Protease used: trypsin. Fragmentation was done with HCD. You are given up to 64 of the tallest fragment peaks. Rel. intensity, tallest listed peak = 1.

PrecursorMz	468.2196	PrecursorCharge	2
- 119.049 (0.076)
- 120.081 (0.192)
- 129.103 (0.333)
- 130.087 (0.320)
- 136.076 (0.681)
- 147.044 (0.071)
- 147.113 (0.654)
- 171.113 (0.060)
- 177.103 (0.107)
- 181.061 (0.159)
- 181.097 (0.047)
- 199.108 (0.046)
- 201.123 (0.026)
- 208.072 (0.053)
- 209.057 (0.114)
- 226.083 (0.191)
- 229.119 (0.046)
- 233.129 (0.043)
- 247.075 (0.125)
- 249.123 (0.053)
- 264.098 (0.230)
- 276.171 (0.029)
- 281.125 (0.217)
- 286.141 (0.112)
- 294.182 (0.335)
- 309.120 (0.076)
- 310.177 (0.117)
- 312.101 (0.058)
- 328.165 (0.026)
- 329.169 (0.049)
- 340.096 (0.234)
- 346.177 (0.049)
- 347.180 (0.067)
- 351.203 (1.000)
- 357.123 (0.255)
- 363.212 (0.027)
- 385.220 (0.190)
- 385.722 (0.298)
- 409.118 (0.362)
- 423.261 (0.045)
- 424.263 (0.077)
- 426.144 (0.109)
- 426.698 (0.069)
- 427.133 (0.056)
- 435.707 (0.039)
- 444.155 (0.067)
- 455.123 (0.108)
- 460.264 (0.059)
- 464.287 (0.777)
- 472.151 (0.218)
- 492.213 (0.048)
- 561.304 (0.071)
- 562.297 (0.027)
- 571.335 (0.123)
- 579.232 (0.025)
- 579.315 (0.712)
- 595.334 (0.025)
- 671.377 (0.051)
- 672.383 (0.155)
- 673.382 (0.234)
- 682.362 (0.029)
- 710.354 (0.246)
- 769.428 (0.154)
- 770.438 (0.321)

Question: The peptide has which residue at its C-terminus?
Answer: K, that is, lysine.

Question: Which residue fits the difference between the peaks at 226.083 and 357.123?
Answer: Spacing 131.040 -> methionine (M), residue mass 131.040.

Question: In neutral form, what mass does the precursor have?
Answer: Subtract 1.00728 from the m/z and multiply the result by 2: 934.425 Da.

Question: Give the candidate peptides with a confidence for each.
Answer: [Gln->pyro-Glu]-QNMDLGFK (confidence 99%)

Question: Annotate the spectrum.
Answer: immonium F 120.08 | y1-H2O 129.10 | y1-NH3 130.09 | y1 147.11 | int. LG 171.11 | int. DL-CO 201.12 | b2-H2O 208.07 | b2-NH3 209.06 | b2 226.08 | int. DL 229.12 | int. MD 247.08 | y2-H2O 276.17 | int. DLG 286.14 | y2 294.18 | b3-NH3 340.10 | y3 351.20 | b3 357.12 | a4 444.16 | b4-NH3 455.12 | y4 464.29 | b4 472.15 | y5-H2O 561.30 | y5 579.32 | y6 710.35

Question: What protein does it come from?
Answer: Serpin A12 (SERPINA12, Q8IW75), residues 51 to 58.

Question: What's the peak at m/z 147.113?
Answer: mz=147.113; ion=y1; description=the last residue (K), charge 1+

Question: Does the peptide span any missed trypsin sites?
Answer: There are none.